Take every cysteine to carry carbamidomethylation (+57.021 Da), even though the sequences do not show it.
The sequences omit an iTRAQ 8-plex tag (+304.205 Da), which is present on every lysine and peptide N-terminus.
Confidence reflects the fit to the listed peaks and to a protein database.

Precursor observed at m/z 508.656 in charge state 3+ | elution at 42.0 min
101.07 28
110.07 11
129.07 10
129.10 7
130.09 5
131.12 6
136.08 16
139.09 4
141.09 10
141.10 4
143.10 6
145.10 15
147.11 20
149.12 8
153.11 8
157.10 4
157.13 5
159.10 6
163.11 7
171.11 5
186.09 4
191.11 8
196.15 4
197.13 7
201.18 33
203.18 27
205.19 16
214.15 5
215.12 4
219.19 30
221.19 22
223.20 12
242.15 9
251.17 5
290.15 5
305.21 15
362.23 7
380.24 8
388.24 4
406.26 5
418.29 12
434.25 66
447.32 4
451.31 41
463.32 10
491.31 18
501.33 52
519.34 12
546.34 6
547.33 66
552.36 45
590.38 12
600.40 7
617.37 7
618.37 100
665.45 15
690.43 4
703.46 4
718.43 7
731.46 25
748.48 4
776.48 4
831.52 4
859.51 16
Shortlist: {"ELALQITK": "confident, 99%"}
Mods: only the fixed ones | Formula: C55[13C]14H122N16[15N]2O19 | Calculated mass: 1522.9544 Da | Share of listed intensity explained: 49% | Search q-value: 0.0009 | Order taken from the database: none
Peak identities:
immonium Q: 101.07
internal LQ-CO: 214.15
internal LQ: 242.15
whole tag: 305.21
a1: 406.26
b1: 434.25
y1: 451.31
a2: 519.34
b2: 547.33
y2: 552.36
a3: 590.38
b3: 618.37
y3: 665.45
a4: 703.46
b4: 731.46
y4-NH3: 776.48
a5: 831.52
b5: 859.51

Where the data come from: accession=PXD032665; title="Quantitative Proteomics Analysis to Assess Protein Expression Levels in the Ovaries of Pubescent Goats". Biological source: Capra hircus. Conditions of this sample: strain: Anhui white goat; material: ovary; itraq mix: prepubertal and pubertal ovaries. The digestion used trypsin. The instrument was Q Exactive HF.